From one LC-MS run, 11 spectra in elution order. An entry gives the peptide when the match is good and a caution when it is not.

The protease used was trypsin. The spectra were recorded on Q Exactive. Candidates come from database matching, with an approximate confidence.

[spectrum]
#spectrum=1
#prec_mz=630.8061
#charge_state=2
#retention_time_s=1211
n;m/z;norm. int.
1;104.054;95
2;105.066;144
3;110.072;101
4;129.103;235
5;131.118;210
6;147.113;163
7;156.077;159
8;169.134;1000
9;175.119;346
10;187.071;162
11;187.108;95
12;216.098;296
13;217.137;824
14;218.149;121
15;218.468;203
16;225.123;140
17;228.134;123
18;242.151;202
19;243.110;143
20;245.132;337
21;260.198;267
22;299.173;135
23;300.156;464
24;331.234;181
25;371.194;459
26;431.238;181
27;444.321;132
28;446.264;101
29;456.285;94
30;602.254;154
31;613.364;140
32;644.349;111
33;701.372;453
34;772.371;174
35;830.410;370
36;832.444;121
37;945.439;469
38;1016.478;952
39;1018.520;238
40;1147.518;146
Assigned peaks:
- y1 +R, 175.12
- y4 +NAA, 431.24
- y6 +NV, 644.35
- y7 +G, 701.37
- y8 +E, 830.41
- y9 +D, 945.44
- y10 +A, 1016.48
- y11 +M, 1147.52
- b2 +LM, 245.13
- a2, 217.14
- internal-AD, 187.07
- imm(M), 104.05
Call: LMADEGNVNAAR (prob. 99%)

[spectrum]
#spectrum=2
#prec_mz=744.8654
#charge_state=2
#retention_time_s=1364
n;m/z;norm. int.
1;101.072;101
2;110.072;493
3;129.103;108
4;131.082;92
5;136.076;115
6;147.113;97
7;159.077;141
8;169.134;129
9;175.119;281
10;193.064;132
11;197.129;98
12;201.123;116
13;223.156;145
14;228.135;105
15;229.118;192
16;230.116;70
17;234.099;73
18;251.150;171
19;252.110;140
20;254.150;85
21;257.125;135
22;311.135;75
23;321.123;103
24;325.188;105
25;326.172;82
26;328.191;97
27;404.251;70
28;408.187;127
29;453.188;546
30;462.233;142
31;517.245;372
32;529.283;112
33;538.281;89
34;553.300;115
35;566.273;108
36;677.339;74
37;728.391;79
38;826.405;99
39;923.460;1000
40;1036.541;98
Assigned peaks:
- y1 +R, 175.12
- y7, 826.41
- y8 +P, 923.46
- y8(2+), 462.23
- y9 +L, 1036.54
- b3 +WEH, 453.19
- b4 +L, 566.27
- a4, 538.28
- internal-HL-CO, 223.16
- internal-HL, 251.15
- imm(Q), 101.07
- imm(H), 110.07
Call: WEHLPPAEQPER (prob. 90%)

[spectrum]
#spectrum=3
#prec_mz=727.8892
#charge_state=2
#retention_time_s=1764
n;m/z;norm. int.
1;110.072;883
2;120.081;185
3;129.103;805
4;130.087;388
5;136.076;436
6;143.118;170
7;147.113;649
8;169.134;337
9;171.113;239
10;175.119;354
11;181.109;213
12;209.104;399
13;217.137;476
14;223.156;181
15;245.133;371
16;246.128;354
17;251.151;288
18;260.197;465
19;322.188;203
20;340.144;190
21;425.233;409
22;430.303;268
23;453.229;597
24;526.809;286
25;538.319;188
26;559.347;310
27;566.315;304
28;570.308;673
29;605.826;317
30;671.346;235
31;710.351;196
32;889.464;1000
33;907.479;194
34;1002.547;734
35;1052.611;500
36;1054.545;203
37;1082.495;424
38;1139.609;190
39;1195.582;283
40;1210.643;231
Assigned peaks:
- y1 +K, 147.11
- y2 +L, 260.20
- y4 +GL, 430.30
- y5 +E, 559.35
- y8 +SQD, 889.46
- y9 +L, 1002.55
- y10 +H, 1139.61
- y10(2+), 570.31
- y11 +A, 1210.64
- y11(2+), 605.83
- y12(2+) +M, 671.35
- b2 +IM, 245.13
- b4 +AH, 453.23
- b5 +L, 566.32
- b10, 1082.50
- b11 +L, 1195.58
- y1-H2O, 129.10
- y1-NH3, 130.09
- a2, 217.14
- a4, 425.23
- a5, 538.32
- internal-GL-CO, 143.12
- internal-GL, 171.11
- internal-AH-CO, 181.11
- internal-AH, 209.10
- internal-HL-CO, 223.16
- internal-HL, 251.15
- internal-AHL, 322.19
- internal-MAH, 340.14
- imm(H), 110.07
Call: IMAHLSQDEGLLK (prob. 99%)

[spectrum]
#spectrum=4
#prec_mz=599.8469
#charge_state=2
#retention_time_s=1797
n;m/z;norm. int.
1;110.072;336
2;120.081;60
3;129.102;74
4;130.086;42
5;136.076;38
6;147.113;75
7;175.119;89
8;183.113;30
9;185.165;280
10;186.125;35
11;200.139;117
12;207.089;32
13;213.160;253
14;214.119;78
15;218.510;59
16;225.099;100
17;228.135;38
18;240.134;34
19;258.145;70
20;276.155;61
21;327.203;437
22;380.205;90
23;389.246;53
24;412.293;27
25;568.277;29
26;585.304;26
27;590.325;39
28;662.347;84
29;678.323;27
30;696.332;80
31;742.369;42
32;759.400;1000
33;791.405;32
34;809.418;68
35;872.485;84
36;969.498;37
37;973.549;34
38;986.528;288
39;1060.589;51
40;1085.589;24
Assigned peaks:
- y1 +R, 175.12
- y6, 662.35
- y7 +P, 759.40
- y7(2+), 380.21
- y8 +L, 872.49
- y9 +N, 986.53
- y10 +V, 1085.59
- b2 +IV, 213.16
- b3 +N, 327.20
- y7-NH3, 742.37
- y9-NH3, 969.50
- a2, 185.17
- internal-VN-CO, 186.13
- internal-NL-CO, 200.14
- internal-VN, 214.12
- internal-NL, 228.14
Call: IVNLPGSEITR (prob. 99%)

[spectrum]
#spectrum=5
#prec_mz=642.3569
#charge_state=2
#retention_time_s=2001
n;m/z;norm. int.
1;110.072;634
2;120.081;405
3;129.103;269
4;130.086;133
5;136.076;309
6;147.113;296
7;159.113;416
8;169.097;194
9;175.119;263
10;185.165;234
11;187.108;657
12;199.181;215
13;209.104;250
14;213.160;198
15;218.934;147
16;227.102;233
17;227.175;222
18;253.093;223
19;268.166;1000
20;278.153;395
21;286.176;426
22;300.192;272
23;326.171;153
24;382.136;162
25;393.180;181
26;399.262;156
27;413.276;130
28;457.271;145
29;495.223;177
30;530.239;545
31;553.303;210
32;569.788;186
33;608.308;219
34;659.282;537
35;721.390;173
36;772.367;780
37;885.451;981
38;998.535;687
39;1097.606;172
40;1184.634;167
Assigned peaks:
- y1 +K, 147.11
- y2 +M, 278.15
- y3 +D, 393.18
- y4 +H, 530.24
- y5 +E, 659.28
- y6 +I, 772.37
- y7 +L, 885.45
- y8 +L, 998.54
- y9 +V, 1097.61
- y10 +S, 1184.63
- b2 +VS, 187.11
- b3 +V, 286.18
- b4 +L, 399.26
- y1-H2O, 129.10
- y1-NH3, 130.09
- b2-H2O, 169.10
- b3-H2O, 268.17
- a2, 159.11
- internal-VL-CO, 185.17
- internal-LL-CO, 199.18
- internal-VL, 213.16
- internal-LL, 227.18
- internal-HD, 253.09
- internal-SVL, 300.19
- internal-EHD, 382.14
- internal-SVLL, 413.28
- internal-IEHD, 495.22
- imm(H), 110.07
Call: VSVLLIEHDMK (prob. 99%)

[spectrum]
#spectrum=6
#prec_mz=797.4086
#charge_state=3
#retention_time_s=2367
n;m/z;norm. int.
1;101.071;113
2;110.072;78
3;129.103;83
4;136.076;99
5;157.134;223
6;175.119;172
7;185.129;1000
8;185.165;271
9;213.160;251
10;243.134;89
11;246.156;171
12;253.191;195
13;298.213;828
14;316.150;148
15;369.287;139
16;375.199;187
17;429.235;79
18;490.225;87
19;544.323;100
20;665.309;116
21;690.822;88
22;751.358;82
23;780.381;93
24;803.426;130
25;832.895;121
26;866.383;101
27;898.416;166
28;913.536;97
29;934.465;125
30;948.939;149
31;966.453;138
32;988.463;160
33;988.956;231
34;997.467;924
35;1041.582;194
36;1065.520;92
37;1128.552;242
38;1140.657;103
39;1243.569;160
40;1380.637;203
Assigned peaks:
- y1 +R, 175.12
- y2 +A, 246.16
- y3 +E, 375.20
- y4 +D, 490.23
- y7 +TLV, 803.43
- y8 +M, 934.47
- y10 +GH, 1128.55
- y11 +D, 1243.57
- y12 +H, 1380.64
- y12(2+), 690.82
- y15(2+) +GNL, 832.90
- y16(2+) +M, 898.42
- y17(2+) +T, 948.94
- y18(2+) +P, 997.47
- b2 +IA, 185.13
- b3 +L, 298.21
- y18-H2O(2+), 988.46
- y18-NH3(2+), 988.96
- a2, 157.13
- internal-LV-CO, 185.17
- internal-LV, 213.16
- internal-TLVD, 429.24
- imm(H), 110.07
Call: IALVPTMGNLHDGHMTLVDEAR (prob. 99%)

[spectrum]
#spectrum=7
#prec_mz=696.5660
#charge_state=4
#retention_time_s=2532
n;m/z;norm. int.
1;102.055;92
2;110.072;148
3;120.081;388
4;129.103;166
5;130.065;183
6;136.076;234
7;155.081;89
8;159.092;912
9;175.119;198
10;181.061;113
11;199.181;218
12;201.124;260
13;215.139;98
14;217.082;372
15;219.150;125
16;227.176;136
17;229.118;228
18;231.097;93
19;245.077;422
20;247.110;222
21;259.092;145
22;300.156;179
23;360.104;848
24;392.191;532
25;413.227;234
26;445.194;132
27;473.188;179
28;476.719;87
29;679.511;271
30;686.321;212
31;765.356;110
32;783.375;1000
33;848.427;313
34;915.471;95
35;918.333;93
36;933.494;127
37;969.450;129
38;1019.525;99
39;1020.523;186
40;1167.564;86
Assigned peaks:
- y1 +R, 175.12
- y3 +HT, 413.23
- y6 +GTD, 686.32
- y7 +P, 783.38
- y7(2+), 392.19
- y8 +W, 969.45
- y10 +PT, 1167.56
- b2 +DE, 245.08
- b3 +D, 360.10
- b4 +I, 473.19
- y8-NH3(2+), 476.72
- a2, 217.08
- a4, 445.19
- internal-PG, 155.08
- internal-II-CO, 199.18
- internal-DI-CO, 201.12
- internal-II, 227.18
- internal-DI, 229.12
- imm(E), 102.06
- imm(H), 110.07
- imm(F), 120.08
- imm(W), 159.09
Call: DEDIIIFTADHGC(+71.04)DPTWPGTDHTR (prob. 90%)

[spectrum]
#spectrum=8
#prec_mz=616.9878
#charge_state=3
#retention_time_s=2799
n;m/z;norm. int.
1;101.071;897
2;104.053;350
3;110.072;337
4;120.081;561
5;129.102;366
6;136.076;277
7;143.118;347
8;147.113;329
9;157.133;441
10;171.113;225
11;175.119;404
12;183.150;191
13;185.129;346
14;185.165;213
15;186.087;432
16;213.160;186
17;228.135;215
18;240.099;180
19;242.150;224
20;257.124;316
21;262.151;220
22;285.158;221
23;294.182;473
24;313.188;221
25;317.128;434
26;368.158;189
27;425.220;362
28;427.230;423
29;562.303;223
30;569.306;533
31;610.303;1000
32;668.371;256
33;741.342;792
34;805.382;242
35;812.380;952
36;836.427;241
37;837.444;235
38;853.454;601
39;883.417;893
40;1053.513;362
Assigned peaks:
- y1 +K, 147.11
- y2 +F, 294.18
- y3 +M, 425.22
- y5 +GQ, 610.30
- y6 +M, 741.34
- y7 +A, 812.38
- y8 +A, 883.42
- y10 +GL, 1053.51
- b2 +LA, 185.13
- b3 +Q, 313.19
- b5 +QQ, 569.31
- b6 +V, 668.37
- b8 +QG, 853.45
- y1-H2O, 129.10
- b8-NH3, 836.43
- a2, 157.13
- internal-GL-CO, 143.12
- internal-GL, 171.11
- internal-QG, 186.09
- internal-QV, 228.14
- internal-GLA, 242.15
- internal-QQ, 257.12
- internal-VQG, 285.16
- internal-MGQ, 317.13
- imm(Q), 101.07
- imm(M), 104.05
- imm(F), 120.08
Call: LAQQQVQGLAAMGQMFK (prob. 99%)

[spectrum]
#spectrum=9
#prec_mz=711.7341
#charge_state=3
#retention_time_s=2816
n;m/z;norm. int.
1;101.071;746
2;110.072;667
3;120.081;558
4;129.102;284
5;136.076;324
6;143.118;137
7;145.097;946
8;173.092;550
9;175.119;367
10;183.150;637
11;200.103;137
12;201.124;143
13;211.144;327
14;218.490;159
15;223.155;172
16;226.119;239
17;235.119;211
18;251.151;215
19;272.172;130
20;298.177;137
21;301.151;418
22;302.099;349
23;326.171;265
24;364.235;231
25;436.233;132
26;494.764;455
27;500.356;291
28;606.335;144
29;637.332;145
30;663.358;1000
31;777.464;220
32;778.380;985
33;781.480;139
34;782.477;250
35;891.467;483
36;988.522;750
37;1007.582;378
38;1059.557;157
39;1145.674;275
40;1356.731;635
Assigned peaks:
- y1 +R, 175.12
- y3 +NF, 436.23
- y5 +GI, 606.34
- y6 +G, 663.36
- y7 +D, 778.38
- y8 +L, 891.47
- y9 +P, 988.52
- y9(2+), 494.76
- y10 +A, 1059.56
- y13 +PSL, 1356.73
- b2 +TA, 173.09
- b3 +Q, 301.15
- b7, 777.46
- b11, 1145.67
- a2, 145.10
- internal-PL-CO, 183.15
- internal-AQ, 200.10
- internal-SL, 201.12
- internal-PL, 211.14
- internal-LH-CO, 223.16
- internal-HP, 235.12
- internal-LH, 251.15
- internal-PSL, 298.18
- internal-PLD, 326.17
- internal-LLH, 364.24
- imm(Q), 101.07
- imm(H), 110.07
- imm(F), 120.08
Call: TAQILLHPSLAPLDGGINFR (prob. 99%)

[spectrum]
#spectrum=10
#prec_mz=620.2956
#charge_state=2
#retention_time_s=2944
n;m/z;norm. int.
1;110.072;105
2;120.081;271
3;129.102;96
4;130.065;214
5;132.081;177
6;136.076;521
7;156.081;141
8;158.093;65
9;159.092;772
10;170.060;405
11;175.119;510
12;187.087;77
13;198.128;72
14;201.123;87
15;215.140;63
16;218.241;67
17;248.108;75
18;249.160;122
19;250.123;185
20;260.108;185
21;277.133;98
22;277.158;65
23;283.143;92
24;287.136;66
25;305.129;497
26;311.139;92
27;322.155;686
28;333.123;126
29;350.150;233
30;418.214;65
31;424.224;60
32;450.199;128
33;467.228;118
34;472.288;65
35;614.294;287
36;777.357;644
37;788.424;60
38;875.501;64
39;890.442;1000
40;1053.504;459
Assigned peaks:
- y1 +R, 175.12
- y3 +YE, 467.23
- y4 +F, 614.29
- y5 +Y, 777.36
- y6 +L, 890.44
- y7 +Y, 1053.50
- b2 +WY, 350.15
- y1-NH3, 158.09
- y2-NH3, 287.14
- y3-NH3, 450.20
- a2, 322.16
- internal-YF-CO, 283.14
- internal-YF, 311.14
- internal-LYF, 424.22
- imm(F), 120.08
- imm(Y), 136.08
- imm(W), 159.09
Call: WYLYFYER (prob. 50%) or WYIYFYER (prob. 50%)
The sequence fits with Ile and with Leu.

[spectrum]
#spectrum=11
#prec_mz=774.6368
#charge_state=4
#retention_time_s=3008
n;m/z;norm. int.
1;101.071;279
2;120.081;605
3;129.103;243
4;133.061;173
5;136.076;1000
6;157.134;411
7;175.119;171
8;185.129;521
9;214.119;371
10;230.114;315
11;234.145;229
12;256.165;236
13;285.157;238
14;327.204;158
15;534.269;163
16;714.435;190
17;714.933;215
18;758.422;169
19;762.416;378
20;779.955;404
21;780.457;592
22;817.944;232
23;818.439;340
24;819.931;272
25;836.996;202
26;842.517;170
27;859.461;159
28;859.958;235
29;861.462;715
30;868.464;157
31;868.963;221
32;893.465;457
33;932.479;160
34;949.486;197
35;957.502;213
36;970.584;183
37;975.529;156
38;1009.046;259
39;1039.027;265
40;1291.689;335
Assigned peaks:
- y2 +SK, 234.15
- y13(2+), 762.42
- y14(2+) +D, 819.93
- y15(2+) +F, 893.47
- y16(2+) +Q, 957.50
- y17(2+) +Y, 1039.03
- b2 +TQ, 230.11
- y1-H2O, 129.10
- imm(Q), 101.07
- imm(F), 120.08
- imm(Y), 136.08
Call: TQNFEVTAQYQFDFGLRPEVSYLQSK (prob. 90%)